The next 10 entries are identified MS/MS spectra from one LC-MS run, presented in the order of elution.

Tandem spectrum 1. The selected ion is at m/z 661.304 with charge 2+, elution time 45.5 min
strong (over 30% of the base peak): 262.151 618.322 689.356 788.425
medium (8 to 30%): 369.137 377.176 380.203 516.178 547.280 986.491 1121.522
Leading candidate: EAADM[Oxidation]VAAEAATR
Reliability: 90%
Calculated mass: 1320.5980 Da
Explained intensity: 73%
Protein: Methionine synthase reductase (CHLRE_16g683550v5, A0A2K3CUX5)
Protein positions: 1045-1057
Organism: Chlamydomonas reinhardtii
Fragment assignments:
- 547.28: y5
- 618.32: y6
- 689.36: y7
- 788.43: y8
- 1121.52: y11
- 986.49: y10-CH4SO
- 369.14: b4-H2O
- 516.18: b5-H2O

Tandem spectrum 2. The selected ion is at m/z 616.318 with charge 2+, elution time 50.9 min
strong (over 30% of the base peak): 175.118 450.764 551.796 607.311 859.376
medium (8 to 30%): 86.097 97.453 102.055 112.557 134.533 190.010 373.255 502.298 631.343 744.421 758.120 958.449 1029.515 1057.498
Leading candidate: ESDRLEEVVR
Reliability: 99%
Calculated mass: 1230.6204 Da
Explained intensity: 89%
Protein: TROVE domain-containing protein (CHLRE_17g726850v5, A0A2K3CQP7)
Protein positions: 692-701
Organism: Chlamydomonas reinhardtii
Fragment assignments:
- 175.12: y1
- 373.26: y3
- 502.30: y4
- 631.34: y5
- 744.42: y6
- 450.76: y7++
- 551.80: y9++
- 859.38: b7
- 958.45: b8
- 1057.50: b9
- 102.06: a1
- 1029.52: a9
- 607.31: p-H2O++
- 86.10: immonium L/I

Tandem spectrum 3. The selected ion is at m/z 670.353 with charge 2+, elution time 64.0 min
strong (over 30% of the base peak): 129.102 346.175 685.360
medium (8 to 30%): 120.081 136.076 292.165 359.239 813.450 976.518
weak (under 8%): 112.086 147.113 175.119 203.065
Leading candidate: YSLYKPGGDLAR
Reliability: 90%
Calculated mass: 1338.6932 Da
Explained intensity: 77%
Protein: Calcineurin-like phosphoesterase domain-containing protein (CHLRE_03g185200v5, A8IRJ2)
Protein positions: 227-238
Organism: Chlamydomonas reinhardtii
Fragment assignments:
- 175.12: y1
- 359.24: y3
- 685.36: y7
- 813.45: y8
- 976.52: y9
- 346.18: b3-H2O
- 292.17: internal YK
- 112.09: immonium R-NH3
- 136.08: immonium Y

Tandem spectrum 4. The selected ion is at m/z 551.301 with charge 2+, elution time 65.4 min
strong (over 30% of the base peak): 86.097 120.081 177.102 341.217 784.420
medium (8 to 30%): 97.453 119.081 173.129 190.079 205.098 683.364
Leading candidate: GFLTGPSTPPK
Reliability: 90%
Calculated mass: 1100.5866 Da
Explained intensity: 82%
Fragment assignments:
- 341.22: y3
- 683.36: y7
- 784.42: y8
- 205.10: b2
- 177.10: a2
- 86.10: immonium L/I
- 120.08: immonium F

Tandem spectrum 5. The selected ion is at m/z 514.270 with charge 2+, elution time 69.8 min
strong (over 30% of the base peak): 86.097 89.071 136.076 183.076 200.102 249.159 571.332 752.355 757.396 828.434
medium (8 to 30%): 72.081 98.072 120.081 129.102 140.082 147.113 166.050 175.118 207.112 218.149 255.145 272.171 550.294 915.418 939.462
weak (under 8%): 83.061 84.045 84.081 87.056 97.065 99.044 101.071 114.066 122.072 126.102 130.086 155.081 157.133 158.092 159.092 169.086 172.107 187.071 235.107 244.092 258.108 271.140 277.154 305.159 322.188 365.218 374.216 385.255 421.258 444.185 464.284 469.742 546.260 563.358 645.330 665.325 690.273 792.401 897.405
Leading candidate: AQAGEWLPR
Reliability: 99%
Calculated mass: 1026.5247 Da
Explained intensity: 47%
Protein: RRM domain-containing protein (CHLRE_07g352650v5, A0A2K3DLE6)
Protein positions: 492-500
Organism: Chlamydomonas reinhardtii
Fragment assignments:
- 175.12: y1
- 272.17: y2
- 385.26: y3
- 571.33: y4
- 757.40: y6
- 828.43: y7
- 200.10: b2
- 271.14: b3
- 158.09: y1-NH3
- 255.15: y2-NH3
- 939.46: y8-NH3
- 469.74: y8-H2O++
- 183.08: b2-NH3
- 172.11: a2
- 187.07: internal GE
- 258.11: internal AGE
- 444.19: internal AGEW
- 84.05: immonium E-H2O
- 86.10: immonium L/I
- 101.07: immonium Q
- 159.09: immonium W
Likely co-fragmented peptide: LYSDEVFR (2+), giving b2 277.15, y2 322.19, y3 421.26, y4 550.29, y5 665.33, y6 752.36, y7 915.42

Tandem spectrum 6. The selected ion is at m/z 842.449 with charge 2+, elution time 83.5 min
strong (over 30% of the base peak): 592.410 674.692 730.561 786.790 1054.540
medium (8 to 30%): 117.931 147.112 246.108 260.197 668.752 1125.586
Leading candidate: SGTLSLAGHTIEAGEIK
Reliability: 90%
Calculated mass: 1682.8839 Da
Explained intensity: 36%
Protein: isoleucine--tRNA ligase (CHLRE_16g651750v5, A8J9F3)
Protein positions: 950-966
Organism: Chlamydomonas reinhardtii
Fragment assignments:
- 147.11: y1
- 260.20: y2
- 1054.54: y10
- 1125.59: y11
- 246.11: b3

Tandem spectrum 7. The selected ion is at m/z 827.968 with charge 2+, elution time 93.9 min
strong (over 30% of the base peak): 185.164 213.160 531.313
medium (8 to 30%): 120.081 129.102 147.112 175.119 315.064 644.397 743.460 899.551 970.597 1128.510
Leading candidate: VLVDEEAGVVIPSTVK
Reliability: 90%
Calculated mass: 1653.9189 Da
Explained intensity: 85%
Protein: 5'-nucleotidase (CHLRE_03g180450v5, A0A2K3DXP6)
Protein positions: 528-543
Organism: Chlamydomonas reinhardtii
Fragment assignments:
- 147.11: y1
- 531.31: y5
- 644.40: y6
- 743.46: y7
- 899.55: y9
- 970.60: y10
- 213.16: b2
- 129.10: y1-H2O
- 185.16: a2

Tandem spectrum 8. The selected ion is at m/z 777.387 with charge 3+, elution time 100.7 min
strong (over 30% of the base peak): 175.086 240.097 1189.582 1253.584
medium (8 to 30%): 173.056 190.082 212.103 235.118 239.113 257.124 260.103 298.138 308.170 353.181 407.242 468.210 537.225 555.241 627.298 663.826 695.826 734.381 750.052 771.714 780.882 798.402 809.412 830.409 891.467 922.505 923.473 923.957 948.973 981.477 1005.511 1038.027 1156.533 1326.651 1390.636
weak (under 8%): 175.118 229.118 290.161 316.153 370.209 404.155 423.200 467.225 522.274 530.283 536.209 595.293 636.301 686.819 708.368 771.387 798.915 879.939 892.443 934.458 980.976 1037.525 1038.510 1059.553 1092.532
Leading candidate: QQLDSVVGIHPSAAEEFVTM[Oxidation]R
Reliability: 99%
Calculated mass: 2329.1372 Da
Explained intensity: 78%
Protein: glutathione-disulfide reductase (CHLRE_09g396252v5, A0A2K3DEK4)
Protein positions: 484-504
Organism: Chlamydomonas reinhardtii
Fragment assignments:
- 175.12: y1
- 423.20: y3
- 212.10: y3++
- 522.27: y4
- 1156.53: y10
- 1253.58: y11
- 627.30: y11++
- 1390.64: y12
- 695.83: y12++
- 780.88: y14++
- 830.41: y15++
- 879.94: y16++
- 923.47: y17++
- 980.98: y18++
- 1037.53: y19++
- 257.12: b2
- 370.21: b3
- 734.38: y6-CH4SO
- 934.46: y8-CH4SO
- 1189.58: y11-CH4SO
- 595.29: y11-CH4SO++
- 1326.65: y12-CH4SO
- 663.83: y12-CH4SO++
- 686.82: y12-H2O++
- 891.47: y17-CH4SO++
- 948.97: y18-CH4SO++
- 1092.53: y20-H2O++
- 239.11: b2-H2O
- 240.10: b2-NH3
- 353.18: b3-NH3
- 467.23: b4-H2O
- 468.21: b4-NH3
- 555.24: b5-NH3
- 809.41: b8-H2O
- 922.51: b9-H2O
- 1059.55: b10-H2O
- 530.28: b10-H2O++
- 771.39: p-H2O+++
- 771.71: p-NH3+++
- 229.12: internal LD
- 235.12: internal HP
- 298.14: internal LDS-H2O
- 308.17: internal GIH
- 316.15: internal LDS
- 407.24: internal VGIH
- 981.48: y18++ 13C
- 1038.03: y19++ 13C

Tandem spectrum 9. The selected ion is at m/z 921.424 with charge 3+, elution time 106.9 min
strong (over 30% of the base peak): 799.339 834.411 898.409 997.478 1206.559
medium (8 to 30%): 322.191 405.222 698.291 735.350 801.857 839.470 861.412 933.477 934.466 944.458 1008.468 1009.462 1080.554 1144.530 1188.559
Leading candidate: FSQTFHLM[Oxidation]PTPNNSFVVTNDM[Oxidation]FR
Reliability: 90%
Calculated mass: 2761.2629 Da
Explained intensity: 88%
Protein: Uncharacterized protein (CHLRE_07g316000v5, A8I6D1)
Protein positions: 97-119
Organism: Chlamydomonas reinhardtii
Fragment assignments:
- 322.19: y2
- 698.29: y5
- 799.34: y6
- 898.41: y7
- 997.48: y8
- 1144.53: y9
- 861.41: b7
- 1008.47: b8
- 1206.56: b10
- 405.22: y3-CH4SO
- 834.41: y7-CH4SO
- 933.48: y8-CH4SO
- 944.46: b8-CH4SO
- 1188.56: b10-H2O
- 1009.46: b8 13C

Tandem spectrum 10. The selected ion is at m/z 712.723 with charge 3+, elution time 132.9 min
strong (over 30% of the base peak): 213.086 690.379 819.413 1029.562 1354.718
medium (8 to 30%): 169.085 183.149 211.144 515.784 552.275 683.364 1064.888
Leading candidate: EAGAAGLLVPDLPLEETVSVR
Reliability: 90%
Calculated mass: 2135.1474 Da
Explained intensity: 89%
Protein: Uncharacterized protein (CHLRE_12g528700v5, A0A2K3D4M6)
Protein positions: 150-170
Organism: Chlamydomonas reinhardtii
Fragment assignments:
- 690.38: y6
- 819.41: y7
- 1029.56: y9
- 1354.72: y12
- 683.36: b8
- 552.28: b7-H2O
- 183.15: internal LP-CO
- 211.14: internal LP
- 213.09: internal PD

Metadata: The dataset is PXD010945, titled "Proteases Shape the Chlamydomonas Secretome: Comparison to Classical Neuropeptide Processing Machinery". Material from Chlamydomonas reinhardtii was analysed. Experimental condition: material: soluble secretome of mating gametes; extract: SDS-PAGE gel slice, tryptic digest. The digestion used trypsin. MS used: Orbitrap Fusion.